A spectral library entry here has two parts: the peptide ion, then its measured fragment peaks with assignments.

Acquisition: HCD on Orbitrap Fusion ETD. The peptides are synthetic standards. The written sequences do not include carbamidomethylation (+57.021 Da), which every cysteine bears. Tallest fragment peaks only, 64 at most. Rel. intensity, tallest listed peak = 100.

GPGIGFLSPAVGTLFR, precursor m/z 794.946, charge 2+
120.08 19 immonium F
127.09 11 a_2
129.10 4
136.08 8
155.08 21 b_2
172.11 10
175.12 13 y_1
178.22 15
183.15 8
185.16 9
212.10 42 b_3
233.16 10 internal FL-CO
240.17 8
243.12 10
261.16 8 internal FL
268.16 9 internal PGI
269.12 14
279.18 16
282.18 4
297.19 93 a_4
310.21 14
318.18 5 internal IGF
325.19 21 b_4
354.21 12 a_5
382.21 8 b_5
416.19 4
423.30 11
494.33 11
501.28 18 a_6
511.27 14 b_6-H2O
529.28 18 b_6
536.39 4
566.25 10
593.34 16 y_5
607.42 17
611.41 9
614.36 13 a_7
624.35 14 b_7-H2O
642.36 10 b_7
679.34 4
692.41 4 y_6
711.39 11 b_8-H2O
715.91 9
720.51 9
729.40 9 b_8
766.44 5 y_15++
770.42 4
777.43 14
785.95 15 precursor-H2O++
786.44 12 precursor-NH3++
798.49 15
860.50 85 y_8
911.57 11
917.50 8
947.53 100 y_9
1060.62 67 y_10
1083.58 8
1163.65 11
1164.66 13
1207.69 29 y_11
1209.68 4
1264.70 99 y_12
1434.79 5
1435.82 9
Match probability: 0.99